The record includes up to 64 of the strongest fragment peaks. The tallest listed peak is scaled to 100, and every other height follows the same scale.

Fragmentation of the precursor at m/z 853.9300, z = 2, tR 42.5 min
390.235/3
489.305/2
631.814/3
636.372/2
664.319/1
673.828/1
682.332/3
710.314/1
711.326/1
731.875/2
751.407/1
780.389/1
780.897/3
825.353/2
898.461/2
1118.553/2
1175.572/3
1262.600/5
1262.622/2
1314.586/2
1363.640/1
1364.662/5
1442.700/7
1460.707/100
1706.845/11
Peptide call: FVPTSGGYFDFVKN[Deamidated]K
Estimated confidence: 0.98
Alternative assignments: none
PTMs: deamidation on N14 | Error: +6.0 ppm | Share of listed intensity explained: 89% | Bond coverage: 11 of 14 | Taxon: Chryseobacterium nematophagum | Measured neutral mass: 1705.845 Da | Order taken from the database: G7-Y8, K13-K15
Assignments: 1460.707 [y13], 1706.845 [precursor], 1442.700 [y13-18], 1262.600 [y11], 390.235 [y3], 682.332 [y12^2+], 1175.572 [y10], 631.814 [y11^2+], 636.372 [y5], 1118.553 [y9], 898.461 [y7], 489.305 [y4], 1363.640 [y12], 673.828 [y12-17^2+], 751.407 [y6], 780.389 [y14^2+]

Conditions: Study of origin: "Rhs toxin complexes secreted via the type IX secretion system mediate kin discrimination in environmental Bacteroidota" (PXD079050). Sample: Chryseobacterium nematophagum. Sample conditions: material: culture supernatant (secreted proteins); genotype: wild type; time: overnight culture; extract: TCA precipitation. The digesting enzyme was trypsin. Note that the instrument was timsTOF HT.